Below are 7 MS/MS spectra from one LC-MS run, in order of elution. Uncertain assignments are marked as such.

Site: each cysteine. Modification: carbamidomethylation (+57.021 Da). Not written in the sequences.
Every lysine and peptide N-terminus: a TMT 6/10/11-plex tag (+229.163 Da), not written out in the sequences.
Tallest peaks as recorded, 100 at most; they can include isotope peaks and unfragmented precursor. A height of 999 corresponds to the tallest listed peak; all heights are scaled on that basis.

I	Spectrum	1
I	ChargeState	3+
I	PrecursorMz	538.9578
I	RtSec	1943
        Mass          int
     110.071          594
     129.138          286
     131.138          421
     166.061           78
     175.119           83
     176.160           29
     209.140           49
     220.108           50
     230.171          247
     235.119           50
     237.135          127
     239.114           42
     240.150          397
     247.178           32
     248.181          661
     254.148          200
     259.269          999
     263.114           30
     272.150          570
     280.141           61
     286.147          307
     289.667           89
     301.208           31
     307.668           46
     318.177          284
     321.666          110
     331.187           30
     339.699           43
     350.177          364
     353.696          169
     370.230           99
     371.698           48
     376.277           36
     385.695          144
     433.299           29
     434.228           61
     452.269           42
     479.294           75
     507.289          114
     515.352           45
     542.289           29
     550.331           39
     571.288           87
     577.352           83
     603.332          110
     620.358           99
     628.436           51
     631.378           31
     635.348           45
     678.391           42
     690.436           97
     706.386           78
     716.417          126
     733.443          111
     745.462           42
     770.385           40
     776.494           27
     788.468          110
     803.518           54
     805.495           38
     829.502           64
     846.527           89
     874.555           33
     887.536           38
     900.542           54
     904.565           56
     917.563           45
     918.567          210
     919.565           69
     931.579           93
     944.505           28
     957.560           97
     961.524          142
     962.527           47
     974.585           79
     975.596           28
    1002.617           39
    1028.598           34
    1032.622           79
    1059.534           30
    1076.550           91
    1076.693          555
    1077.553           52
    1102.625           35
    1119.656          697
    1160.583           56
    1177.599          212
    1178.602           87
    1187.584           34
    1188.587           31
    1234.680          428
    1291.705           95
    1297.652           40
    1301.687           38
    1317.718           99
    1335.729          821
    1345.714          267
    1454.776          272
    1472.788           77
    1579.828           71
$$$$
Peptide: not identified
Observed mass: 1613.852 Da

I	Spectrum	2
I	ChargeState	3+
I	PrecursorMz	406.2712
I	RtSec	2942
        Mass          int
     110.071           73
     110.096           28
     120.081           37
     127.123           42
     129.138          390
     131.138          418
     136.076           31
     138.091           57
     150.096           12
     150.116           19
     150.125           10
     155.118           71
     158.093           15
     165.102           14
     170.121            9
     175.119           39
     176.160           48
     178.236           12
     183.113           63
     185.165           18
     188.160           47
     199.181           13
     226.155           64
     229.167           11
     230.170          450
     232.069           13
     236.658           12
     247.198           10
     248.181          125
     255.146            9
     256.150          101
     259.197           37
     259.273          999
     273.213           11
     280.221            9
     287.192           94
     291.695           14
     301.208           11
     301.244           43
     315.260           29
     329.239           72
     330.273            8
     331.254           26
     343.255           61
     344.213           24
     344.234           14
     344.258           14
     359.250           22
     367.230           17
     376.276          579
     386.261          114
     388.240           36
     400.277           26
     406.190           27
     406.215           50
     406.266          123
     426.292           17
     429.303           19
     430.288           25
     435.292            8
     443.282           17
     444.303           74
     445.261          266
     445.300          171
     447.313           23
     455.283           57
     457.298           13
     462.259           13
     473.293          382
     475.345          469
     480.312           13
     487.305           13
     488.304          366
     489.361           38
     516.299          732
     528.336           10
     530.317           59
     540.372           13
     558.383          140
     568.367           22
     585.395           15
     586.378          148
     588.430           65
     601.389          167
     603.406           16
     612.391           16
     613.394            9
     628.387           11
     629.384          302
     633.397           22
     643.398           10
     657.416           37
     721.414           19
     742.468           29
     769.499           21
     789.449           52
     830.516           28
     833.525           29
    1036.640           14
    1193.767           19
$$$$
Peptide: GTGALIVK
Chance of being right: 0.95
Other candidates: none close
Modifications: only the fixed ones; Molecular formula: C50[13C]8H103N11[15N]2O14; Source protein: Putative cysteine desulfurase IscS 2 (iscS2, O34874); Position in protein: 208-215; Observed mass: 1215.792 Da; Order not shown by the fragments: none
Assignments: [(127.123, "reporter ion"), (129.138, "reporter ion"), (131.138, "reporter ion"), (230.170, "cleaved tag"), (259.197, "a1"), (287.192, "b1"), (359.250, "y1-NH3"), (376.276, "y1"), (388.240, "b2"), (445.261, "b3"), (457.298, "y7-NH3^2"), (475.345, "y2"), (488.304, "a4"), (516.299, "b4"), (588.430, "y3"), (601.389, "a5"), (629.384, "b5"), (742.468, "b6")]

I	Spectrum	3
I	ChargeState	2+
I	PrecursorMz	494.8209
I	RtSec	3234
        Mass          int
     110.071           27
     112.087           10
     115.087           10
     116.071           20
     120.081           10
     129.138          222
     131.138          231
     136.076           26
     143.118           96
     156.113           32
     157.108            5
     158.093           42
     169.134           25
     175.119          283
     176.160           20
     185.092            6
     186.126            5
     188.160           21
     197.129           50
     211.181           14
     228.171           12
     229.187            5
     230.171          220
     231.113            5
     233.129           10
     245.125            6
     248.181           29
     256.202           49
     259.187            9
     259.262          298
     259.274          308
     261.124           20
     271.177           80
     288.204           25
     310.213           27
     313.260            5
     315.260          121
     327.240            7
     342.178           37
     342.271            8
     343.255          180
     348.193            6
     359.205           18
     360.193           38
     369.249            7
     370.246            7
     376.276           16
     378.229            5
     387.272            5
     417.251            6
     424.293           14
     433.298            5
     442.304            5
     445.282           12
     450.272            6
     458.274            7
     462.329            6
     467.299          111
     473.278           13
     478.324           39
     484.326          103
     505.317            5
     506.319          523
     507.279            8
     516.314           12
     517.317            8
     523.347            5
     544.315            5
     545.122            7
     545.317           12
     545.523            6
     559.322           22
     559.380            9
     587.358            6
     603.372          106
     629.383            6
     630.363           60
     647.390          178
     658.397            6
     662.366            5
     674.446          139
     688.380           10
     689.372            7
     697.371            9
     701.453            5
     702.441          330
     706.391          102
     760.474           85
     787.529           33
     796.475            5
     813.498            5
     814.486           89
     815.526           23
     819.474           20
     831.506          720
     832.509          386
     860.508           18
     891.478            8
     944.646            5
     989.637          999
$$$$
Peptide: no peptide assigned
Observed mass: 987.627 Da

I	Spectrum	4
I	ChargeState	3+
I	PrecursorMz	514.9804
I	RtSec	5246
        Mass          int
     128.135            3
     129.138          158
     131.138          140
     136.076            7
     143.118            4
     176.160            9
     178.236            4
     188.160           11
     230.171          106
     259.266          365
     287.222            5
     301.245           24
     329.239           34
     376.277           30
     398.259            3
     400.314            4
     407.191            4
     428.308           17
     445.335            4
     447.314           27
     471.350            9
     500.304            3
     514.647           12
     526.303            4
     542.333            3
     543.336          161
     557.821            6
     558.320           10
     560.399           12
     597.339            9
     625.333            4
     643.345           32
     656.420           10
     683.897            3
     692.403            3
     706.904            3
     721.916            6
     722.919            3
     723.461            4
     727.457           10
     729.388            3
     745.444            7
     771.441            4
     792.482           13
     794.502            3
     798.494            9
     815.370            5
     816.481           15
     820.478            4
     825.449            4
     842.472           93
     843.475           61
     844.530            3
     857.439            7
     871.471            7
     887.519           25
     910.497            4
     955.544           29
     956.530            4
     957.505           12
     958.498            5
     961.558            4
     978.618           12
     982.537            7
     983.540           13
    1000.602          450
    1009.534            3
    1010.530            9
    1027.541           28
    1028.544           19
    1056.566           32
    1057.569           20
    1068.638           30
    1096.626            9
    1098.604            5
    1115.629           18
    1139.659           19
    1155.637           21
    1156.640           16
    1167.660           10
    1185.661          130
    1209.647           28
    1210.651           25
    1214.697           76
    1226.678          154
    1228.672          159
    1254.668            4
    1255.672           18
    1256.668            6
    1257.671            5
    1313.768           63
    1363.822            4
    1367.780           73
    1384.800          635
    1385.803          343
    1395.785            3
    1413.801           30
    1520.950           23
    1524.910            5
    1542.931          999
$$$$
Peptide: unassigned
Observed mass: 1541.919 Da

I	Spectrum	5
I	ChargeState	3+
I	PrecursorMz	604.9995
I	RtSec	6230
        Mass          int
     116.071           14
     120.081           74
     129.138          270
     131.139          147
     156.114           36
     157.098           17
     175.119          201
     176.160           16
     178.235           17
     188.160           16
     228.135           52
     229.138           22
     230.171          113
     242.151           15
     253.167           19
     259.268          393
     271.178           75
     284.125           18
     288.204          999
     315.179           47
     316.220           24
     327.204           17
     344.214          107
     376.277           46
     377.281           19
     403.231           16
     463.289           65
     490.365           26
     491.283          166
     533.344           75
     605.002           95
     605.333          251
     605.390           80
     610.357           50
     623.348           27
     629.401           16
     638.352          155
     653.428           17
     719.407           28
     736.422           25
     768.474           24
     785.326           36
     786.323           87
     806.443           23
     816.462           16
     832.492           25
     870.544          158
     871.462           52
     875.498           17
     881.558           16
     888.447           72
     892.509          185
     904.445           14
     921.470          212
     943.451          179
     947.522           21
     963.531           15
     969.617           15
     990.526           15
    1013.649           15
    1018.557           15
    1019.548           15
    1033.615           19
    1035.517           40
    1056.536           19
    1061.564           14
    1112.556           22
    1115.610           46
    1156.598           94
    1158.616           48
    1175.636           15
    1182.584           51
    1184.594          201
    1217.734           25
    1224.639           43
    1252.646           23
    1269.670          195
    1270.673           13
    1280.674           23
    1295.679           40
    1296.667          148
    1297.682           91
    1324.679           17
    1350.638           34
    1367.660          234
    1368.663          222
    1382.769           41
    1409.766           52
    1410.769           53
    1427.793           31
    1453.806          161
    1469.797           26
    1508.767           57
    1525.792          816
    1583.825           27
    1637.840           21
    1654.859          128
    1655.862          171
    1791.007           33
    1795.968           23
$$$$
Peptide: unidentified
Observed mass: 1811.977 Da

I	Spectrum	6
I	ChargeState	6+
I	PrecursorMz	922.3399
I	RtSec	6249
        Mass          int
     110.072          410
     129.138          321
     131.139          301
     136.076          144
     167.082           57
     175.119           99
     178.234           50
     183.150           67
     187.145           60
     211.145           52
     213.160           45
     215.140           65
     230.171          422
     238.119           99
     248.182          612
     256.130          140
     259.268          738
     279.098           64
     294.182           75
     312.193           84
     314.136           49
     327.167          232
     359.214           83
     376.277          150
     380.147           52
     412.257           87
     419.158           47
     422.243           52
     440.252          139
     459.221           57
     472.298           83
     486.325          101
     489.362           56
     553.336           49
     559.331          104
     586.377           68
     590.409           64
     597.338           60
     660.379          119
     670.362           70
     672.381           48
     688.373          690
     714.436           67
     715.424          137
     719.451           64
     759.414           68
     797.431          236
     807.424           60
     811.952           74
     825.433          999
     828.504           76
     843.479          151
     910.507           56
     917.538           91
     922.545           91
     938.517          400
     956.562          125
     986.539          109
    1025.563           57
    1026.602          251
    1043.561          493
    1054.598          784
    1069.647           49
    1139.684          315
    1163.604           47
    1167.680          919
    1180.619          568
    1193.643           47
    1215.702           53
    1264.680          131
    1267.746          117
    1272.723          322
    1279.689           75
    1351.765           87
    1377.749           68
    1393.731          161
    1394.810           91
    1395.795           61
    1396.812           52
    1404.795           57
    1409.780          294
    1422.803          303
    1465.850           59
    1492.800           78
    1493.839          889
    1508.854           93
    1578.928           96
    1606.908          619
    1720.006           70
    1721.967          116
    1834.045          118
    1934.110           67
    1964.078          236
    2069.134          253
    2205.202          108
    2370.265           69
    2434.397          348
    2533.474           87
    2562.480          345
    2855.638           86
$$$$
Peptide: unassigned
Observed mass: 5527.996 Da

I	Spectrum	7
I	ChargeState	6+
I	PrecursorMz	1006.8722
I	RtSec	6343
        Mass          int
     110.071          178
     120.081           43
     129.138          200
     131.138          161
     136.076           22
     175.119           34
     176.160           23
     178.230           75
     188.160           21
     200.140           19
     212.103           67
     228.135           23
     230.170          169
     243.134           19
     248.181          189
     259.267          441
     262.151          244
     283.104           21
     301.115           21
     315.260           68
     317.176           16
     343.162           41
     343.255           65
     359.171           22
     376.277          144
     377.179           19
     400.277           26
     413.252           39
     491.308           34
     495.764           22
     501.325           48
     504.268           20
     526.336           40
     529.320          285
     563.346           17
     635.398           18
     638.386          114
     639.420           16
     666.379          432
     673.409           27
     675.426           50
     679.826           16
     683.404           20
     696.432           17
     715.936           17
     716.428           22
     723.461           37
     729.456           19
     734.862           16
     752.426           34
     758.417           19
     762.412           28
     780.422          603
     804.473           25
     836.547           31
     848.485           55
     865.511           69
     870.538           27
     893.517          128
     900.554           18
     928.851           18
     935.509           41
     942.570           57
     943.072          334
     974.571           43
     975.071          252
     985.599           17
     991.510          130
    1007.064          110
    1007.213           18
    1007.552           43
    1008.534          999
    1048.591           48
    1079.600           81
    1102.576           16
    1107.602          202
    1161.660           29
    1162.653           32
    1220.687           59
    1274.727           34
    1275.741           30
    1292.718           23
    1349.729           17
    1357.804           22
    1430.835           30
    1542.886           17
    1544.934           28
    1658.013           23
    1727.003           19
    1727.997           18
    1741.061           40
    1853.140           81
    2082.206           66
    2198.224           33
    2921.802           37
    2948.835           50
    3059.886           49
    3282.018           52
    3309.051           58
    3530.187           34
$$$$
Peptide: none found
Observed mass: 6035.190 Da

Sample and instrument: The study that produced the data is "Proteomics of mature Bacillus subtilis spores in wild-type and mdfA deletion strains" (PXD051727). The sample material stems from Bacillus subtilis PY79. Conditions of this sample: strain: PY79; material: mature spores; extract: high pH reversed-phase peptide fraction; fraction: 6. Enzyme used for proteolysis: trypsin. Spectra from Orbitrap Fusion.